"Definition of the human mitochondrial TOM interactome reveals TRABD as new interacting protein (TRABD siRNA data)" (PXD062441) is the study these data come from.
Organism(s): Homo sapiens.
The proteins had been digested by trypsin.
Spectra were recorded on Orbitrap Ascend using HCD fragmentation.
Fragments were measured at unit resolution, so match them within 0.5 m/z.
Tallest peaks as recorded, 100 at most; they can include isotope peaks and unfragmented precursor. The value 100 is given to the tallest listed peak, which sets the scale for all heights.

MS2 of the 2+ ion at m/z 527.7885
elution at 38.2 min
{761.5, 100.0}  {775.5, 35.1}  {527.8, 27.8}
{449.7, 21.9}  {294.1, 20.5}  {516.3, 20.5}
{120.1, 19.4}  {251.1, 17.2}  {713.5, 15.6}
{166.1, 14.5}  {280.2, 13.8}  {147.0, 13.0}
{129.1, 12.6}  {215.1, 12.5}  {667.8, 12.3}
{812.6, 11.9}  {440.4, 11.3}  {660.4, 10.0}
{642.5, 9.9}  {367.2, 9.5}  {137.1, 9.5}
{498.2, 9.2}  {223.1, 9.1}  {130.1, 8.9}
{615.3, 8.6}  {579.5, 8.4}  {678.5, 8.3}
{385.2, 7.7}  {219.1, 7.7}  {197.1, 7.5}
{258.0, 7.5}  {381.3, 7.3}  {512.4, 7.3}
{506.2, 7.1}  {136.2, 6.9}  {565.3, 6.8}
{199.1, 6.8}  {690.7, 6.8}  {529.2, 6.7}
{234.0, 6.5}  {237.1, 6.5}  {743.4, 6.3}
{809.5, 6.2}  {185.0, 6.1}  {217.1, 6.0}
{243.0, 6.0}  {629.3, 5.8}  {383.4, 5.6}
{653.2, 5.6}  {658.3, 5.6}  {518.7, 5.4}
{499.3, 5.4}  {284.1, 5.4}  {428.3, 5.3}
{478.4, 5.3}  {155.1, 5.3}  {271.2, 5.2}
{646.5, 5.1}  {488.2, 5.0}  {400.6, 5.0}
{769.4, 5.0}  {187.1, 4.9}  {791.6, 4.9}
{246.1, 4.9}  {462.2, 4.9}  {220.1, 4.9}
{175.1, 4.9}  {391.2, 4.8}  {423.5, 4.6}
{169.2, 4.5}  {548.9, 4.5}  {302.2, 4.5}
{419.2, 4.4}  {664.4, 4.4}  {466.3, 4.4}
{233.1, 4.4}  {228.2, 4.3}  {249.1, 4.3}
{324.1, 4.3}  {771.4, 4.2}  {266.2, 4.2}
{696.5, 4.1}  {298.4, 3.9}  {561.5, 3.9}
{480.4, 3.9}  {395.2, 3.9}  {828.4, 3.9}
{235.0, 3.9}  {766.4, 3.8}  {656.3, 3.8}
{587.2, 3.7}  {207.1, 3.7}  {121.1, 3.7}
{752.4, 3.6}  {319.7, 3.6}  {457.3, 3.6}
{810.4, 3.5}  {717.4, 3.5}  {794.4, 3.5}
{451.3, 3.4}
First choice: [+57.0215]-VHPVSTMVK [0.85]
PTMs: carbamidomethylation on the N-terminus
Precursor error: -1.6 ppm
Explained intensity: 27%
Bond coverage: 7 of 8
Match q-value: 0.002
Organism: Homo sapiens
Order not fixed by the main ion series: S5-T6
Peak labels:
y1 147.0
y2 246.1
y5 565.3
y6 664.4
y7 761.5
y8^2 449.7
b2 294.1
b3 391.2
b6 678.5
b7 809.5
y7-H2O 743.4
b6-H2O 660.4
a2 266.2
a1 or y1-H2O 129.1
b7 13C 810.4